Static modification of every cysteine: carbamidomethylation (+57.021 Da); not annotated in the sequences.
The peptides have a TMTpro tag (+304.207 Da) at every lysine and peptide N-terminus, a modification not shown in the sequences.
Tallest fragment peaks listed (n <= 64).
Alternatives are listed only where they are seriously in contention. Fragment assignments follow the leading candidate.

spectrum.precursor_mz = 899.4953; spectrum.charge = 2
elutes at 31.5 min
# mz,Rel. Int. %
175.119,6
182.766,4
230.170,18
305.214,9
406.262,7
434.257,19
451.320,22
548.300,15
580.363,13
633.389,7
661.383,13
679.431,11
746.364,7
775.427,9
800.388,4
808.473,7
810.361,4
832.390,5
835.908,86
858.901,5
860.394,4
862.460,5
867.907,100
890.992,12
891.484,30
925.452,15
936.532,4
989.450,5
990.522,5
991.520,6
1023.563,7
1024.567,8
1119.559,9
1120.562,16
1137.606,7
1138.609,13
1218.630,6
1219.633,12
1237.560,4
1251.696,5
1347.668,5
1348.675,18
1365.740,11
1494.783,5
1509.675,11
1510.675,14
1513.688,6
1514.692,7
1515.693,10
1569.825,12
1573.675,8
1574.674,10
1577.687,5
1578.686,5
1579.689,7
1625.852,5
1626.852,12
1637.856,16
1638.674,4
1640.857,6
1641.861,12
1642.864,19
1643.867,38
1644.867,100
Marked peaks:
tag ion 305.214
a1 406.262
b1 434.257
y1 451.320
b2 548.300
y2 580.363
a3 633.389
b3 661.383
y3 679.431
b4 775.427
y4 808.473
b5 862.460
y5 936.532
b6 990.522
y6 1023.563
y6 isotope 1024.567
b7 1119.559
y7 1137.606
b8 1218.630
b9 1347.668
Top hit: ENINSQEVEK
Confidence: 0.99
PTMs: only the fixed ones
Calculated monoisotopic mass: 1796.9765 Da
Explained intensity: 21%
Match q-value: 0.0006
Protein match: Pinin (Pnn, O35691)
Protein's organism: Mus musculus
Residues the ladder does not order: none

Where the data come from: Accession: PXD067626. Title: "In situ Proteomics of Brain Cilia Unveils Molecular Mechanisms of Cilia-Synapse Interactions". Taxonomy: Mus musculus. The sample was digested using trypsin. Fragmentation by HCD.